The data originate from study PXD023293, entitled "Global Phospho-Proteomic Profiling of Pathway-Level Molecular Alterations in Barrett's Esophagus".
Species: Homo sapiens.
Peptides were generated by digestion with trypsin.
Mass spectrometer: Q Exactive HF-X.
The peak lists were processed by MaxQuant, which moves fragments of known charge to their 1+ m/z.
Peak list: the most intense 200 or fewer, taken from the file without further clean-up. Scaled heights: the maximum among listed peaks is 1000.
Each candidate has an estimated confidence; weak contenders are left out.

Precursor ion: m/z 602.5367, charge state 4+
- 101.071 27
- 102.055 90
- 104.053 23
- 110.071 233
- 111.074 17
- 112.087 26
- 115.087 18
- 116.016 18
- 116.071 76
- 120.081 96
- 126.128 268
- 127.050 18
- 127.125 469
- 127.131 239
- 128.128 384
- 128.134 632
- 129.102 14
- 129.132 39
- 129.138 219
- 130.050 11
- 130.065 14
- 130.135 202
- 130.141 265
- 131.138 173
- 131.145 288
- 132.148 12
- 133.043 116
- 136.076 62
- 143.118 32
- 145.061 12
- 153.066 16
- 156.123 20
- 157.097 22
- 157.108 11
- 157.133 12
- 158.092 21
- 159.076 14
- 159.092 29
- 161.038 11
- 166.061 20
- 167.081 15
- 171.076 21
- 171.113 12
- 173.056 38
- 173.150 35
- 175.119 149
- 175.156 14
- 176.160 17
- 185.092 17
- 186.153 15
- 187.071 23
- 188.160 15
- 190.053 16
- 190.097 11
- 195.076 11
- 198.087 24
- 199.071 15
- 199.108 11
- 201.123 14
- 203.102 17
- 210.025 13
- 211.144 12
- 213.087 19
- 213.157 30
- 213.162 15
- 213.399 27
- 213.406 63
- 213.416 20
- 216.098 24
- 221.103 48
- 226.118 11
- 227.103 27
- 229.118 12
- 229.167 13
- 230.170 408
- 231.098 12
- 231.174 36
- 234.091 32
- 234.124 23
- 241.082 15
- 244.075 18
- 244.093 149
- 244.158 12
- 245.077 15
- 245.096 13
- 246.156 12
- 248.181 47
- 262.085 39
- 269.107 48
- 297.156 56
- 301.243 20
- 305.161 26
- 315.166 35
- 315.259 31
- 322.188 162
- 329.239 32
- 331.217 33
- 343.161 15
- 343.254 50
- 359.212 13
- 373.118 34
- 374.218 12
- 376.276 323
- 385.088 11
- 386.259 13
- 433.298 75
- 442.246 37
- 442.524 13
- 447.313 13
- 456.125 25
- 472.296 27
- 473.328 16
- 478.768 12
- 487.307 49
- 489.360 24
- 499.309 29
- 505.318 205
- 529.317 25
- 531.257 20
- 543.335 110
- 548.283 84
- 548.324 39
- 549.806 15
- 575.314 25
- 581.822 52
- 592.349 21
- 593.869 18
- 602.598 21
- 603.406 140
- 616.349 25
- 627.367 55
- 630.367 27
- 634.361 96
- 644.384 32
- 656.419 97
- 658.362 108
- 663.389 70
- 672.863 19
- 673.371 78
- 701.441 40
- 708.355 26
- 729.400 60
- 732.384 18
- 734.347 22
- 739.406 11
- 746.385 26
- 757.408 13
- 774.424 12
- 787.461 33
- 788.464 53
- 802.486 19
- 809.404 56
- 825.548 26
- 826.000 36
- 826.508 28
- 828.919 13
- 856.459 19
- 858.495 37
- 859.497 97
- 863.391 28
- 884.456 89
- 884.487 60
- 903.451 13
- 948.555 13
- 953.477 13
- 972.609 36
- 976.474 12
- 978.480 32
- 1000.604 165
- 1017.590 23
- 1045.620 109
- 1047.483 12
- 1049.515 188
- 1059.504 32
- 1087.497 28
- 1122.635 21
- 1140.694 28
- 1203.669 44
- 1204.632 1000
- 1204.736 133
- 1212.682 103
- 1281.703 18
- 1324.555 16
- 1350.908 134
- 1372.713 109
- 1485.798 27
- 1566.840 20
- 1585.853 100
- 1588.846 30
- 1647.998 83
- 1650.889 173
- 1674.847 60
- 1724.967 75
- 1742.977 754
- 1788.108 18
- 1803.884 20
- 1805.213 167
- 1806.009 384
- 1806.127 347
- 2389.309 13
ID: GDAVC[Carbamidomethyl]TESGWRPLPSC[Carbamidomethyl]EEK[TMT6plex]
Reliability: fairly high, 90%
PTMs: carbamidomethylation on C5, carbamidomethylation on C16 and a TMT 6/10/11-plex tag on K19
Formula: C98[13C]4H160N27[15N]O35S2
Calculated monoisotopic mass: 2406.1147 Da
Mass error: +1.2 ppm
Matched intensity: 36%
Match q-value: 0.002
Protein's organism: Homo sapiens
Observed mass: 2406.118 Da
Order not fixed by the main ion series: G1-D2, C5-T6, S8-W10, R11-L13, P14-C16
Fragment ions: 128.134 [reporter], 127.125 [reporter], 230.170 [whole tag], 128.128 [reporter], 376.276 [y1], 131.145 [reporter], 126.128 [reporter], 130.141 [reporter], 127.131 [reporter], 129.138 [reporter], 505.318 [y2], 130.135 [reporter], 131.138 [reporter], 244.093 [b3], 133.043 [immonium C(cam)], 634.361 [y3], 102.055 [immonium E], 1674.847 [y12], 487.307 [y2-H2O], 129.132 [reporter], 173.056 [b2], 231.174 [whole tag isotope], 315.166 [a4], 978.480 [y6], 159.092 [immonium W], 112.087 [immonium R-NH3], 616.349 [y3-H2O], 216.098 [a3], 1803.884 [y13], 672.863 [y9²⁺], 343.161 [b4], 828.919 [y12-H2O²⁺], 245.096 [b3 isotope], 244.158 [y2-H2O²⁺], 145.061 [a2], 132.148 [reporter isotope]